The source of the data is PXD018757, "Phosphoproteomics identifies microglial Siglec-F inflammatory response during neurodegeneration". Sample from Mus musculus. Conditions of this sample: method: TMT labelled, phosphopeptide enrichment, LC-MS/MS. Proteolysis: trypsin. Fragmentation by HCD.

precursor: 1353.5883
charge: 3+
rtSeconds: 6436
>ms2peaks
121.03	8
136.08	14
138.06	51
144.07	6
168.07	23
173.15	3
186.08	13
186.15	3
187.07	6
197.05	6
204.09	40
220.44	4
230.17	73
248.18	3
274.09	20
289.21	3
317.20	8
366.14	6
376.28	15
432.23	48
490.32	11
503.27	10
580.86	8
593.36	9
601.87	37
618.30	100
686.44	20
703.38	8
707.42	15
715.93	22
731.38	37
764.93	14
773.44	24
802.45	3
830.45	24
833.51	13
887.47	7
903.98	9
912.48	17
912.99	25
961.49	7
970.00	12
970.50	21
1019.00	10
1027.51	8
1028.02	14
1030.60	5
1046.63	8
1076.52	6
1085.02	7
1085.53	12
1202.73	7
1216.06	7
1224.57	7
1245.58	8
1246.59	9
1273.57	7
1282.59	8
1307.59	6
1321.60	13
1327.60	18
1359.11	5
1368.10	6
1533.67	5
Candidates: {"(tmt)-SDADLVGGGEDGDDY(ph)DDDDYDDIDRGRFPVNK(tmt)": "99%"}
Calculated monoisotopic mass: 4057.7380 Da
Explained intensity: 70%
Backbone bonds with an ion: 20 of 31
Protein's organism: Mus musculus
Neutral mass: 4057.743 Da
Order taken from the database: G8-D11, G12-D16, Y20-D21, I23-D24, G26-R27, P29-V30
Identified fragments: 618.30 b4, 230.17 intact tag, 432.23 b2, 731.38 b5, 601.87 y8²⁺, 912.99 y13²⁺ iso1, 830.45 b6, 773.44 y11²⁺, 715.93 y10²⁺, 970.50 y14²⁺ iso1, 686.44 y4, 912.48 y13²⁺, 376.28 y1, 707.42 y10-NH3²⁺, 764.93 y11-NH3²⁺, 136.08 imm. Y, 833.51 y5, 970.00 y14²⁺, 1085.53 y16²⁺ iso1, 490.32 y2, 1019.00 y15-NH3²⁺, 503.27 b3, 1246.59 b11 iso1, 903.98 y13-NH3²⁺, 593.36 y8-NH3²⁺, 1027.51 y15²⁺, 703.38 a5, 1046.63 y7, 1245.58 b11, 317.20 b1, 1202.73 y8, 961.49 y14-NH3²⁺, 1085.02 y16²⁺, 887.47 b7, 1076.52 y16-NH3²⁺, 187.07 int. DA, 802.45 a6, 289.21 a1